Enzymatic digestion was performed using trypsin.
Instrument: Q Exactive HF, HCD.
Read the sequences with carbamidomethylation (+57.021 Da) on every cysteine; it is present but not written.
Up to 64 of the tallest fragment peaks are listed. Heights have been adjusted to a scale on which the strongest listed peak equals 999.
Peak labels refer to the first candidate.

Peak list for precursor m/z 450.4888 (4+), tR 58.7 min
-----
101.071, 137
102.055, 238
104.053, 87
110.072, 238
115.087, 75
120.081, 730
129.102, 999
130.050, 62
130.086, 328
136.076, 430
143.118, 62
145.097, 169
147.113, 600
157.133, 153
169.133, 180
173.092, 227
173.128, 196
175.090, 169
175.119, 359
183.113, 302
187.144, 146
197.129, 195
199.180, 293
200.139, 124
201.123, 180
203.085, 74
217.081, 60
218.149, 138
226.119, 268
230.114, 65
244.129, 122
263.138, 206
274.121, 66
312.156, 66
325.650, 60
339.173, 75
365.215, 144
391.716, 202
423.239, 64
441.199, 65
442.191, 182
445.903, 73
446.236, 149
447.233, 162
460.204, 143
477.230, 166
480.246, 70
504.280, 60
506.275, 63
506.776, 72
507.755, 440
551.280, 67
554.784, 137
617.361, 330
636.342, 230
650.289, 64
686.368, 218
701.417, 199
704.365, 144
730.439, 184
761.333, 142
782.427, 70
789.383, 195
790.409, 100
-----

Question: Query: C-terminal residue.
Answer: Lysine, i.e. K.

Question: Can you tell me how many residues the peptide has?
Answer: 16 residues.

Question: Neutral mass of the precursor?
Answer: 1797.926 Da, calculated as (m/z − 1.00728) × 4.

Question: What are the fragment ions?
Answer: 101.071 imm(Q); 102.055 imm(E); 110.072 imm(H); 120.081 imm(F); 129.102 y1-H2O; 130.086 y1-NH3; 147.113 y1; 183.113 y3++; 200.139 y2-H2O; 201.123 y2-NH3; 218.149 y2; 230.114 y6+++; 365.215 y3; 446.236 prec-NH3++++; 480.246 y4; 507.755 y9++; 551.280 y5; 650.289 PQTHAD internal; 686.368 b6; 789.383 y7

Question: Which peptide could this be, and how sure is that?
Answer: LVKDTEVPQTHADFAK
Probability correct: 0.99

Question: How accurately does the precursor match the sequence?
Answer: The m/z calculates to 450.4888, so the error is 0.0 ppm.